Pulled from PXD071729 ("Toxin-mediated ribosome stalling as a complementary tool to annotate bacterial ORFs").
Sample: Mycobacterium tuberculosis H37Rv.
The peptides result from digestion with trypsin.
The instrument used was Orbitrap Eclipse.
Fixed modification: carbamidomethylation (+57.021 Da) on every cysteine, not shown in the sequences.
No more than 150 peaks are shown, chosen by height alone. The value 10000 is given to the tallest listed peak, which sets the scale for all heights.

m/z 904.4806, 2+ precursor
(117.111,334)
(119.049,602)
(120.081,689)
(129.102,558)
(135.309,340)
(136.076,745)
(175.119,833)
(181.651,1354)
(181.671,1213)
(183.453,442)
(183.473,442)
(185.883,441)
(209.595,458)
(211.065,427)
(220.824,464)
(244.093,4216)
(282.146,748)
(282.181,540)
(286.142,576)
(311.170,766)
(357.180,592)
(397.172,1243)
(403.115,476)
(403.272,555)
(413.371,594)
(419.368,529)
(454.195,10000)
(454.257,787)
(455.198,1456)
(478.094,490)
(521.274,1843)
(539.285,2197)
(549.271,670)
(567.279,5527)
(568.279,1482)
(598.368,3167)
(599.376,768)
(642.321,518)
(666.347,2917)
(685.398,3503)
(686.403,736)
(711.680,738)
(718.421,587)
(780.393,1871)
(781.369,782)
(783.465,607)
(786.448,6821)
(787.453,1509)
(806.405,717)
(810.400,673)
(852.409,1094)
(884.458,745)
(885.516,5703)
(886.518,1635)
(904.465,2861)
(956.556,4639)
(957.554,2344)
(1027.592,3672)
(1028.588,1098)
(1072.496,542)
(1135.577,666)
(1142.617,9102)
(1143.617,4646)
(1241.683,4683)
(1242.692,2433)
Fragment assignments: 454.195: b5 | 1142.617: y12 | 786.448: y8 | 885.516: y9 | 567.279: b6 | 1241.683: y13 | 1143.617: y12 isotope | 956.556: y10 | 244.093: internal ADG | 1027.592: y11 | 685.398: y7 | 598.368: y6 | 666.347: b7 | 1242.692: y13 isotope | 957.554: y10 isotope | 539.285: a6 | 886.518: y9 isotope | 787.453: y8 isotope | 568.279: b6 isotope | 455.198: b5 isotope | 397.172: b4 | 1028.588: y11 isotope | 852.409: b9 | 175.119: y1 | 781.369: b8 | 599.376: y6 isotope | 282.146: b3 | 686.403: y7 isotope | 549.271: b6-H2O | 357.180: internal ADGL | 286.142: internal VAD | 282.181: internal PLA
Best hit: [Gln->pyro-Glu]-QVADGLVDAAVTSPLAAAR
Match confidence: very high, 99%
Mods: cyclisation to pyroglutamate on the N-terminus; Chemical formula: C78H130N22O27; Monoisotopic mass: 1806.9476 Da; Precursor error: -0.5 ppm; Share of listed intensity explained: 78%; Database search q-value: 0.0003; From protein: Prephenate dehydratase (pheA, P9WIC3); Protein positions: 146-164; Precursor neutral mass: 1806.947 Da; Stretches of unproven order: Q1-A3, P14-A18